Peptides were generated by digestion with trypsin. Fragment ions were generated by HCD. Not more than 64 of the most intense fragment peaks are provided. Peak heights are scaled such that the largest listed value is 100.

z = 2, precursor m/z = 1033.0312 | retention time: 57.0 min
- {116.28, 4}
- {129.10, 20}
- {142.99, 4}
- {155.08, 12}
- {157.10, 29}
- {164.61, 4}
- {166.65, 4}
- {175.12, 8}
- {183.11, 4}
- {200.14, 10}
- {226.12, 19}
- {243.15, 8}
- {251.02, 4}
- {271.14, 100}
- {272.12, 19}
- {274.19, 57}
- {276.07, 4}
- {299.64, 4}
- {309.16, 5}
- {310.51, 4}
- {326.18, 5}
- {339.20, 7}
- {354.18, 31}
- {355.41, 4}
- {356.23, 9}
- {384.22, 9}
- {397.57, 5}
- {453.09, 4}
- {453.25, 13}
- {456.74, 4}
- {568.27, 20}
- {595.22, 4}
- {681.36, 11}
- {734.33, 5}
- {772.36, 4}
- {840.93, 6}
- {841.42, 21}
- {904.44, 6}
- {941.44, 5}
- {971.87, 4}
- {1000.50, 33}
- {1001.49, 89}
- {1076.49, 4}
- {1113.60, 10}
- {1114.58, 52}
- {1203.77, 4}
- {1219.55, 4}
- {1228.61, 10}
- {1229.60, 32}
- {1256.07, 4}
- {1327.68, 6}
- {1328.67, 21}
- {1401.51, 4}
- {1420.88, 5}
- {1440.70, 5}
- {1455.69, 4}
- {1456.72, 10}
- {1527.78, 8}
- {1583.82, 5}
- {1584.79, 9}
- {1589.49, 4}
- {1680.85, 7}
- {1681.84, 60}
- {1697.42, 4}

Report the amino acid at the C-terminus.
R, that is, arginine.

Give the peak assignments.
129.10	a2
155.08	int PG
157.10	b2
175.12	y1
226.12	int PGA
243.15	a3
271.14	b3
274.19	y2
339.20	int LPGA
354.18	int PGAQ
356.23	a4
384.22	b4
453.25	int PGAQV
568.27	int PGAQVD
734.33	y6
841.42	y16 2+
904.44	y8
1001.49	y9
1114.58	y10
1229.60	y11
1328.67	y12
1456.72	y13
1527.78	y14
1584.79	y15
1681.84	y16

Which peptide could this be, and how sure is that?
GVNLPGAQVDLPGLSEQ[+0.9840]DVR (prob. 99%)